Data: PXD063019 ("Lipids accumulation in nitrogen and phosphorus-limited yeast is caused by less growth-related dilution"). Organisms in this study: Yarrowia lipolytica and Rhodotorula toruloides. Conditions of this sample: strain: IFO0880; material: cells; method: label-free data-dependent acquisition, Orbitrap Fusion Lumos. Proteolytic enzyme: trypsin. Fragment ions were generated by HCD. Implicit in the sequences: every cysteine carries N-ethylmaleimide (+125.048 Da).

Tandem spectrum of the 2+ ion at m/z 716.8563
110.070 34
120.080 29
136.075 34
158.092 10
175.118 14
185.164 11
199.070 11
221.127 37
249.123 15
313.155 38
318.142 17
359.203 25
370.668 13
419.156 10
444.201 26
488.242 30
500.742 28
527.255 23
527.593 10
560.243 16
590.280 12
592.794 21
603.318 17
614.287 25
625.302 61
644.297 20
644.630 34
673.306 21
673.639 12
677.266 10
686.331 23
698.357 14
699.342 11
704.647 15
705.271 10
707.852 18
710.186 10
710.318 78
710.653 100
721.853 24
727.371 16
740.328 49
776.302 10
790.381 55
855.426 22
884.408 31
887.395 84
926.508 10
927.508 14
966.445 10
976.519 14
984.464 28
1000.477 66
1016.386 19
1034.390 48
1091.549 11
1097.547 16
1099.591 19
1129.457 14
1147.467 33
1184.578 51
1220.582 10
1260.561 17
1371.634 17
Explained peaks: [(110.070, "imm. H"), (120.080, "imm. F"), (221.127, "a2"), (249.123, "b2"), (318.142, "b3-H2O"), (527.255, "y4"), (592.794, "y10++"), (614.287, "y5"), (707.852, "precursor-H2O++"), (727.371, "y6"), (855.426, "y7"), (966.445, "y8-H2O"), (984.464, "y8"), (1097.547, "y9"), (1184.578, "y10")]
ID: TFSLEQISEHNK
Chance of being right: 99%
Mods: none; Monoisotopic mass: 1431.6994 Da; Neutral mass: 1431.698 Da